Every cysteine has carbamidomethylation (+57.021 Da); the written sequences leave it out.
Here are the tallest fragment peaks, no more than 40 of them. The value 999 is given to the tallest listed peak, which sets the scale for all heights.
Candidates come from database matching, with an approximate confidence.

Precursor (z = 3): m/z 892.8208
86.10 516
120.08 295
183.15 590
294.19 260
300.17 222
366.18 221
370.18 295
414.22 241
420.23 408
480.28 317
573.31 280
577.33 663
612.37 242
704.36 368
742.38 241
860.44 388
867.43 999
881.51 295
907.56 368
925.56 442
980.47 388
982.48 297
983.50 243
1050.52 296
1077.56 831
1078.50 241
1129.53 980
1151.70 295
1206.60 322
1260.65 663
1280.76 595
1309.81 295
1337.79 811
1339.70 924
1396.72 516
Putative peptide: INRIDIVTLLEGPIFDYGNISGTR (0.90)
Precursor mass error: +4.6 ppm; Share of listed intensity explained: 44%; Backbone bonds with an ion: 9 of 23; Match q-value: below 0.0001; Observed mass: 2675.441 Da; Stretches of unproven order: I1-T8, P13-I14, G18-I20, S21-R24
Peak labels: 420.23 is y(4), 704.36 is y(7), 867.43 is y(8), 982.48 is y(9), 1129.53 is y(10), 1339.70 is y(12), 925.56 is b(8), 1151.70 is b(10), 1280.76 is b(11), 1337.79 is b(12), 907.56 is b(8)-18, 120.08 is immonium F

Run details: The origin of the sample is Homo sapiens. The sample: strain: 585A1 induced pluripotent stem cell line; material: cells. The digestion used trypsin. The instrument used was TripleTOF 5600.